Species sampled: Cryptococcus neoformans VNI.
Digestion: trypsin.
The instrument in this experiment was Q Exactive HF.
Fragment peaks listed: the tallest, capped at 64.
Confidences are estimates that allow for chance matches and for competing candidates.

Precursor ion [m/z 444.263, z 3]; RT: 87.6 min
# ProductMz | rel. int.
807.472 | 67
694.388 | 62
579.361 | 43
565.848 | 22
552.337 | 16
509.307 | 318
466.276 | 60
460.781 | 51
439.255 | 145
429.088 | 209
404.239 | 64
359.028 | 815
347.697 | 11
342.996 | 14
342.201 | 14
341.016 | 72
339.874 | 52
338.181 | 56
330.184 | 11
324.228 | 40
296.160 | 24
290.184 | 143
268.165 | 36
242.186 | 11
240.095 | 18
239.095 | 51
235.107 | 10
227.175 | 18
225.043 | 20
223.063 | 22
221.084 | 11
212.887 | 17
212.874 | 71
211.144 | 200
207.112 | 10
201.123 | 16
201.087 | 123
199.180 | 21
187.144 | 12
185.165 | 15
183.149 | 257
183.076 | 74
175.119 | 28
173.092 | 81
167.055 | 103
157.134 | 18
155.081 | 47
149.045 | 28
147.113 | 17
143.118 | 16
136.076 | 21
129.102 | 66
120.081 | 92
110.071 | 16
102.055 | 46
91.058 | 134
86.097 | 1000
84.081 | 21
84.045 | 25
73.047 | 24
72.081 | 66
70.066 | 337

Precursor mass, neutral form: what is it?
1329.767 Da [(m/z − 1.00728) × 3].

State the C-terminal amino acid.
R (arginine).

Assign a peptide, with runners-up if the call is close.
- EALPLLDIKYR, 99%

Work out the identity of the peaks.
  70.066 Imm-P
  84.045 Imm-E-H2O
  84.081 Imm-K-NH3
  86.097 Imm-L/I
  102.055 a1
  136.076 Imm-Y
  173.092 a2
  175.119 y1
  183.076 b2-H2O
  183.149 internal-LP-CO
  199.180 internal-LL-CO
  201.087 b2
  211.144 internal-LP
  227.175 internal-LL
  242.186 internal-IK
  290.184 y4++
  296.160 b3-H2O
  324.228 internal-LPL
  338.181 y2
  339.874 y8+++
  342.201 internal-LLD
  347.697 y5++
  404.239 y6++
  439.255 internal-PLLD
  460.781 y7++
  466.276 y3
  509.307 y8++
  552.337 internal-PLLDI
  565.848 y9++
  579.361 y4
  694.388 y5
  807.472 y6